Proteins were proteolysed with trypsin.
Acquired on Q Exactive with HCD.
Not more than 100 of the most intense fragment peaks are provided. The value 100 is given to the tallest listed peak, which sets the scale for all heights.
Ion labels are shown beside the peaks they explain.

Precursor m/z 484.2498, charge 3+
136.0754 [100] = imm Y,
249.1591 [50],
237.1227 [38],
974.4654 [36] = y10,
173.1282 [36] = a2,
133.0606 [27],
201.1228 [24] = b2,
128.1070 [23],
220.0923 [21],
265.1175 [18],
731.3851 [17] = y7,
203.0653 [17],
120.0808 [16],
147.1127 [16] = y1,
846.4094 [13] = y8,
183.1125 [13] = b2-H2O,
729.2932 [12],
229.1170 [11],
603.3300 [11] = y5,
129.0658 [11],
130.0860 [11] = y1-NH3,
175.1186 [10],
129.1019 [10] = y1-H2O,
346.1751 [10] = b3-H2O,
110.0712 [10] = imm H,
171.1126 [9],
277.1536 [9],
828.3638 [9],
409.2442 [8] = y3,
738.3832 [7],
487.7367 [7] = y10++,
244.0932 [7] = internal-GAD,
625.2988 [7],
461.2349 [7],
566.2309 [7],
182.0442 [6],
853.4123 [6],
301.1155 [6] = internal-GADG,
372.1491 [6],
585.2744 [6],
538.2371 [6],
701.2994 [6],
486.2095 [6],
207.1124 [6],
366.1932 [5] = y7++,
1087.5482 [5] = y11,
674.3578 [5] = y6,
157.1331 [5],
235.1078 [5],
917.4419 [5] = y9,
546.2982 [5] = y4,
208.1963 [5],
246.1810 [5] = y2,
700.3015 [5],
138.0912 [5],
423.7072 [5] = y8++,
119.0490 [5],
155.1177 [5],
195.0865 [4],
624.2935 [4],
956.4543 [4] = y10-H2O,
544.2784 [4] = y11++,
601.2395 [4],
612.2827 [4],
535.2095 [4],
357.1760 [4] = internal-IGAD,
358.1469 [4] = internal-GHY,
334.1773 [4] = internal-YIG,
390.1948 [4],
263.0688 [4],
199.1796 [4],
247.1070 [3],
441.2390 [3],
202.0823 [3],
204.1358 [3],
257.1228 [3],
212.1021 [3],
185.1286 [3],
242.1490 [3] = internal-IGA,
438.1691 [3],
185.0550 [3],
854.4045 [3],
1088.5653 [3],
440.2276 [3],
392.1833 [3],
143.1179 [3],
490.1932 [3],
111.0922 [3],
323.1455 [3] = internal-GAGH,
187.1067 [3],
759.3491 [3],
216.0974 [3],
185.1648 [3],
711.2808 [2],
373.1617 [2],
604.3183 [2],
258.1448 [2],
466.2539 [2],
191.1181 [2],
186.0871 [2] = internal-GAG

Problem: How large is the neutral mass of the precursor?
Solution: It comes to 1449.728 Da, via (m/z − 1.00728) × 3.

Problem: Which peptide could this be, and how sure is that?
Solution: VTYIGADGAGHYVK
Certainty: 99%